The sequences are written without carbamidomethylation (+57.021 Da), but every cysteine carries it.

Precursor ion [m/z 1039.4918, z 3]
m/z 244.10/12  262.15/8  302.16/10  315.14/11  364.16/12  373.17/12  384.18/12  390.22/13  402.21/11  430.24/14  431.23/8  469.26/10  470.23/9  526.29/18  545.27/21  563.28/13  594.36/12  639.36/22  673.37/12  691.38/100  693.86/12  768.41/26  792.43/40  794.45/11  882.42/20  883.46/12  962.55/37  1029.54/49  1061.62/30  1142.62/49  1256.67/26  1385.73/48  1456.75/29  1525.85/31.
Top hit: (+27.99)-GVFHGIENFINEASYMSMVGLTPGFQDK [85%]
Monoisotopic mass: 3115.4419 Da
Matched intensity: 82%
Bonds covered: 17 of 27
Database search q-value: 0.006
Precursor neutral mass: 3115.454 Da
Stretches of unproven order: G1-H4, S14-M18, G20-L21, G24-F25, D27-K28
Explained peaks: 691.38 y(6); 1142.62 b(10); 1029.54 b(9); 1385.73 b(12); 792.43 y(7); 962.55 y(9); 1525.85 b(14)-H2O; 1061.62 y(10); 1456.75 b(13); 1256.67 b(11); 768.41 b(7); 639.36 b(6); 882.42 b(8); 526.29 b(5); 390.22 y(3); 244.10 y(2)-H2O; 594.36 y(5); 373.17 y(3)-NH3; 673.37 y(6)-H2O; 883.46 b(8) isotope; 315.14 b(3)-NH3; 469.26 b(4); 262.15 y(2)

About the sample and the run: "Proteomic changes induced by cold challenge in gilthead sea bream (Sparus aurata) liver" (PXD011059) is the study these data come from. The analysed material came from Sparus aurata. Sample conditions: material: liver (pool of three fish); time: t2 (end of 4-week cold maintenance at 11 °C); medium: experimental feed formulation; setting: recirculating aquaculture system tanks; extract: urea/thiourea/CHAPS protein extract, filter-aided tryptic digest. Protease for the digest: trypsin. MS/MS acquired on Q-Tof Ultima. Fragment m/z values are accurate only to about 0.5.